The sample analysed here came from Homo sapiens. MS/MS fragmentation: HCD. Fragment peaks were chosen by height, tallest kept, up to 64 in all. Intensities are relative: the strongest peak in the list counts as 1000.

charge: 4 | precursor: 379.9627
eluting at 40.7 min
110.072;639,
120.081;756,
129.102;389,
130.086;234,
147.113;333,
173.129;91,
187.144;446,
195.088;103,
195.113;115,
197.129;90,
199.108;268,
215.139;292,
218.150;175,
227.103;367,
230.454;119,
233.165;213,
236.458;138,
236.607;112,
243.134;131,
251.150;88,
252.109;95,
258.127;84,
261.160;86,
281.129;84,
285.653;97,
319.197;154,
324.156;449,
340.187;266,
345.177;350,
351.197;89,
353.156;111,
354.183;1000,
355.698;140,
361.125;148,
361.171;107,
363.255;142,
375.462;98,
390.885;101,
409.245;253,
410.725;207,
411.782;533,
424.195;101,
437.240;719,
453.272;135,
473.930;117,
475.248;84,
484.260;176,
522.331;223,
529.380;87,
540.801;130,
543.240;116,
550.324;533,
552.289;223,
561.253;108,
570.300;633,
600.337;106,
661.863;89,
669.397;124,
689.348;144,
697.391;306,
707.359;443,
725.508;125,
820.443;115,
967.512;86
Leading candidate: PPELLFIHGGHTAK (confidence 99%)
Mods: none
Calculated mass: 1515.8198 Da
Precursor error: +1.2 ppm
Cleavages seen: 11 of 13
Residues the ladder does not order: G9-H11
Ion assignments:
110.072;639 = imm H,
120.081;756 = imm F,
129.102;389 = y1-H2O,
130.086;234 = y1-NH3,
147.113;333 = y1,
173.129;91 = none,
187.144;446 = none,
195.088;103 = HG internal,
195.113;115 = b2,
197.129;90 = none,
199.108;268 = PE-CO internal,
215.139;292 = EL-CO internal,
218.150;175 = y2,
227.103;367 = PE internal,
230.454;119 = none,
233.165;213 = LF-CO internal,
236.458;138 = y7^3,
236.607;112 = none,
243.134;131 = EL internal,
251.150;88 = IH internal,
252.109;95 = HGG internal,
258.127;84 = none,
261.160;86 = LF internal,
281.129;84 = none,
285.653;97 = y6^2,
319.197;154 = y3,
324.156;449 = b3,
340.187;266 = PEL internal,
345.177;350 = y7-H2O^2,
351.197;89 = none,
353.156;111 = GGHT internal,
354.183;1000 = y7^2,
355.698;140 = y13^4,
361.125;148 = none,
361.171;107 = none,
363.255;142 = none,
375.462;98 = precursor-H2O^4,
390.885;101 = none,
409.245;253 = a4,
410.725;207 = y8^2,
411.782;533 = none,
424.195;101 = none,
437.240;719 = b4,
453.272;135 = PELL internal,
473.930;117 = y13^3,
475.248;84 = none,
484.260;176 = y9^2,
522.331;223 = a5,
529.380;87 = none,
540.801;130 = y10^2,
543.240;116 = none,
550.324;533 = b5,
552.289;223 = y6-H2O,
561.253;108 = none,
570.300;633 = y6,
600.337;106 = PELLF internal,
661.863;89 = y12^2,
669.397;124 = a6,
689.348;144 = y7-H2O,
697.391;306 = b6,
707.359;443 = y7,
725.508;125 = none,
820.443;115 = y8,
967.512;86 = y9